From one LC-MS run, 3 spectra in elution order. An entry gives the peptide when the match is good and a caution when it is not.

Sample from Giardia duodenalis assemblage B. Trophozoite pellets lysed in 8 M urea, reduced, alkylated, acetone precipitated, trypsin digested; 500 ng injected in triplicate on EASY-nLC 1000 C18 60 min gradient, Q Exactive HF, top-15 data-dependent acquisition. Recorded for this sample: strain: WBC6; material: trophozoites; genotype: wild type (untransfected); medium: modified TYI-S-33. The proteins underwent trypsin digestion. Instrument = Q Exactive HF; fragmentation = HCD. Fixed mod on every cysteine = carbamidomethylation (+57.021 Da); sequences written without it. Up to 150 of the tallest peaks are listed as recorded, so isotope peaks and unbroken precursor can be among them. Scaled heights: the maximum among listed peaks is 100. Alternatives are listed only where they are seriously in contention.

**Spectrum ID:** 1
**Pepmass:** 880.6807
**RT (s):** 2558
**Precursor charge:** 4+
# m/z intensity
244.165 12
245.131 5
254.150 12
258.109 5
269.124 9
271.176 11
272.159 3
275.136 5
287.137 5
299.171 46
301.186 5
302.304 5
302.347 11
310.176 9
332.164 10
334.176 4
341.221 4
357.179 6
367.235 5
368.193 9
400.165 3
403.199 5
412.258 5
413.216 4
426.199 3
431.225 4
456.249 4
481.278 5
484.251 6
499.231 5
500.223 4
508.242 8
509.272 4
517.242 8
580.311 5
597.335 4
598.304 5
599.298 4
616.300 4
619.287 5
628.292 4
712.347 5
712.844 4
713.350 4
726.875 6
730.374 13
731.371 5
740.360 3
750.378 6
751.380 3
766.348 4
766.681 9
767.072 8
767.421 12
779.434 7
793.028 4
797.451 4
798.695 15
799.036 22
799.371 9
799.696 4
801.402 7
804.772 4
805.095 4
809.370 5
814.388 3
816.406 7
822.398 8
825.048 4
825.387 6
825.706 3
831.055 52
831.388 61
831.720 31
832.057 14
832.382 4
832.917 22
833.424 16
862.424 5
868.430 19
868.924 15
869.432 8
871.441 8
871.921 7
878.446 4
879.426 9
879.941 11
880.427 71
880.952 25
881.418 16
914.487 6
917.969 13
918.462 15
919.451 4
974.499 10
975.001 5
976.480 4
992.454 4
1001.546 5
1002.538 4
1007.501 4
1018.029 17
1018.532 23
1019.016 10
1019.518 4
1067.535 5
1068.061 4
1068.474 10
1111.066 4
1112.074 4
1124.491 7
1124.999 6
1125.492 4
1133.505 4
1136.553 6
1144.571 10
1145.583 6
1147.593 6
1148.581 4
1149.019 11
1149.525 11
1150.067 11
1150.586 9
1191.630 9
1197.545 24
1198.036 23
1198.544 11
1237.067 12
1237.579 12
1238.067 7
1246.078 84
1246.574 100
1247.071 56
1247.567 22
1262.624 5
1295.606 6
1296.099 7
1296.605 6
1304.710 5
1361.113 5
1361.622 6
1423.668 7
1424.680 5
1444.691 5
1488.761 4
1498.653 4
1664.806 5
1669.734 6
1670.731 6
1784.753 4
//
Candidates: no confident match

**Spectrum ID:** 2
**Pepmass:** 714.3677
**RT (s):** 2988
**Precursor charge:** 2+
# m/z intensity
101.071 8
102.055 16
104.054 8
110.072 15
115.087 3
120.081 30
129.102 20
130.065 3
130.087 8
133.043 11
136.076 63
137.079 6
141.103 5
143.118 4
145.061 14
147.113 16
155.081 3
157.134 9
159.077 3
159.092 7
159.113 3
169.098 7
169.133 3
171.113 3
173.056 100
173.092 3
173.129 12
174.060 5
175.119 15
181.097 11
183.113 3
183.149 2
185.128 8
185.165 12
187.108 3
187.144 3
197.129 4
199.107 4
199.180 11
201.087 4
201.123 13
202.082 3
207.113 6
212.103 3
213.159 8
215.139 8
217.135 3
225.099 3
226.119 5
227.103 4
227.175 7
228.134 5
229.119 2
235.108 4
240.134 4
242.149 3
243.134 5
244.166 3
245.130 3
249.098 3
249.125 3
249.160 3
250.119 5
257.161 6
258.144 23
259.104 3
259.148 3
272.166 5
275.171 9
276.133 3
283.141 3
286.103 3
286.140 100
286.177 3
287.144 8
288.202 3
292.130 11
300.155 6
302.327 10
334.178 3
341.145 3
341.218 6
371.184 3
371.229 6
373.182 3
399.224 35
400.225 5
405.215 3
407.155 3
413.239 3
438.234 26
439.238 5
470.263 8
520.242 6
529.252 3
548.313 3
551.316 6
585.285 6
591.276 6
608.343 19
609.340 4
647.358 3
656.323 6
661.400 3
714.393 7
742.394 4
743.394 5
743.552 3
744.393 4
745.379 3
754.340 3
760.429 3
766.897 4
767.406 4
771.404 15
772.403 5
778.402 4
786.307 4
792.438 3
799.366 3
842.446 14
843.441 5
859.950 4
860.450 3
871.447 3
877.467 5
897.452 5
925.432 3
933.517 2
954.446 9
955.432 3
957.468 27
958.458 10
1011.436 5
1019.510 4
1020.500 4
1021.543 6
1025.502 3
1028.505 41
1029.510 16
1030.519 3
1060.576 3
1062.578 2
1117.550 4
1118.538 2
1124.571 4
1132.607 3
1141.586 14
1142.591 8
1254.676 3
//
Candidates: unassigned

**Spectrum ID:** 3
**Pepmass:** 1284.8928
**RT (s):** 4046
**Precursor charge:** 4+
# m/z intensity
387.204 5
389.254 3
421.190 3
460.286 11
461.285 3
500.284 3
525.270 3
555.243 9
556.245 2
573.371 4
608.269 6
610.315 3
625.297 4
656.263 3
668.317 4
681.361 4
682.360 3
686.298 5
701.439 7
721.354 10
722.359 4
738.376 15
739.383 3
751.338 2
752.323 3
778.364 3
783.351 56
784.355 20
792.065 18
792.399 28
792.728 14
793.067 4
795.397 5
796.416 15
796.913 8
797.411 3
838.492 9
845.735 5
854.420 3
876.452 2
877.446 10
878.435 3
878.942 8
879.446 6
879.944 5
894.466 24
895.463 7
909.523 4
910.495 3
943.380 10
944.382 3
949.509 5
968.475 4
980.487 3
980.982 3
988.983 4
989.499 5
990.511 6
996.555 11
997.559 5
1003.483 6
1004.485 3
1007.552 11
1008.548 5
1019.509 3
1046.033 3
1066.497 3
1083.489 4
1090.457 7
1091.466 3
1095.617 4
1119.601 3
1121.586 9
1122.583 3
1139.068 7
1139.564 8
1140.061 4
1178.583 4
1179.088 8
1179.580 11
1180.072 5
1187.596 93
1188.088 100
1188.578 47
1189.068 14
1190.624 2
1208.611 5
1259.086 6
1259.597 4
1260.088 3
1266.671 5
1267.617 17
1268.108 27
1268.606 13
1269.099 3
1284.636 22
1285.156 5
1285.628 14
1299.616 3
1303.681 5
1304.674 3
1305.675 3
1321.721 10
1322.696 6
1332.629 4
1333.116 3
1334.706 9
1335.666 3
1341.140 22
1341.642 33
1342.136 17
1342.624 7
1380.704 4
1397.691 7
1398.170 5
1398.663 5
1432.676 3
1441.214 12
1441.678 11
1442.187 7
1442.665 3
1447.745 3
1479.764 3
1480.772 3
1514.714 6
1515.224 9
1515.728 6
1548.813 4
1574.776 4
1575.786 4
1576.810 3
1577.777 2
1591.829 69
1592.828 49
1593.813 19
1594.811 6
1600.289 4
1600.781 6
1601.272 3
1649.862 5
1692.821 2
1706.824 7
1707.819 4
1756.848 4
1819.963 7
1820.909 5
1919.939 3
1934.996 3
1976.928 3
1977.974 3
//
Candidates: unassigned